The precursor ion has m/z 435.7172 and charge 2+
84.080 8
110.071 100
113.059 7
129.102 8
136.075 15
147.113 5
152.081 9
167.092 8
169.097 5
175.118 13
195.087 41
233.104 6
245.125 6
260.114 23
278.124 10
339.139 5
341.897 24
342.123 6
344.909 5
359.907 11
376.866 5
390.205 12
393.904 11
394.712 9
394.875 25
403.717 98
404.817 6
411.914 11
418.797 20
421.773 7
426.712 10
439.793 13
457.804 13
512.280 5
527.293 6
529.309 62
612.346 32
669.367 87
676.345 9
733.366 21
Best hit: HGM[Oxidation]PAVSR [0.99]
Calculated monoisotopic mass: 869.4178 Da
Share of listed intensity explained: 66%
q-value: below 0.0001
Source protein: Ribosomal protein RPL21 (RPL21, A0A125YMU0)
Location: 22-29
Fragment matches:
immonium H 110.07
a2 167.09
y1 175.12
b2 195.09
y2-17 245.13
b3-64 278.12
b3 342.12
prec-64^2 403.72
prec-18^2 426.71
y5-17 512.28
y5 529.31
y6-64 612.35
y7-64 669.37
y6 676.35
y7 733.37

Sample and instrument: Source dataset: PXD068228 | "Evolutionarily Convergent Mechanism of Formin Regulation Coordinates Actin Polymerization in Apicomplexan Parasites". This sample is of Toxoplasma gondii ME49 origin. The study asks how formin 1 (FRM1) in Toxoplasma gondii is positioned at the parasite apex and regulated during the switch from intracellular replication to motility. Proteins bound to beads, likely co-purifying with FRM1, were identified by mass spectrometry; this revealed a complex with a protein methyltransferase. Conditions of this sample: strain: ME49; extract: in-gel tryptic digest. Peptides were generated by digestion with trypsin. Instrument: Orbitrap Eclipse.